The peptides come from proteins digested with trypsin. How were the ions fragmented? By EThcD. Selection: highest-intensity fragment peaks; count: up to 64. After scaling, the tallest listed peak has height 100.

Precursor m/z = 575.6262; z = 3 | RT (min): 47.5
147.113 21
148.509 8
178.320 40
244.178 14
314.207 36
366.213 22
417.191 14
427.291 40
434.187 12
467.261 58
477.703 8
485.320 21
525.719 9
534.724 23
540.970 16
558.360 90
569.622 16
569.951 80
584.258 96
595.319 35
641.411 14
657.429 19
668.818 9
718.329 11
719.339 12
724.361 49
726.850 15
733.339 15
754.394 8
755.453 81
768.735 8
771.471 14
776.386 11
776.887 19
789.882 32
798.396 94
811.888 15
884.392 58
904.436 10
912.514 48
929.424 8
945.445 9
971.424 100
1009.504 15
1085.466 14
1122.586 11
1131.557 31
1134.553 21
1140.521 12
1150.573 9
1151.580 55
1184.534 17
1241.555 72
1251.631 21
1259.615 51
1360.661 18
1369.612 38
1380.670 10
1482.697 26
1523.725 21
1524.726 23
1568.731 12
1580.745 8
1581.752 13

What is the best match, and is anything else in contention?
KGYTQEC[Carbamidomethyl]SNVGQLLK
P(correct): 99%
Other candidates: none in contention

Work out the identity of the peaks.
y1 147.113, y5 558.360, y6 657.429, y7 771.471, z2 244.178, z4 485.320, z6 641.411, z7 755.453, z10 1131.557, z11 1259.615, z12 1360.661, z13 1523.725, z14 1580.745, b7(2+) 434.187, b8(2+) 477.703, b9(2+) 534.724, b10(2+) 584.258, b13(2+) 733.339, b14(2+) 789.882, c3 366.213, c4 467.261, c5 595.319, c6 724.361, c7 884.392, c8 971.424, c9 1085.466, c10 1184.534, c11 1241.555, c12 1369.612, c13 1482.697, c14(2+) 798.396, z13+1 1524.726, z14+1 1581.752, b9-18(2+) 525.719, precursor-18(3+) 569.622, precursor-17(3+) 569.951

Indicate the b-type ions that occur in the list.
b7, b8, b9, b10, b13 and b14.

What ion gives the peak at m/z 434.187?
That's b7(2+) at m/z 434.187, in other words the first 7 residues (KGYTQEC), charge 2+.

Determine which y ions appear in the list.
y1, y5, y6 and y7.

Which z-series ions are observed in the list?
z2, z4, z6, z7, z10, z11, z12, z13 and z14.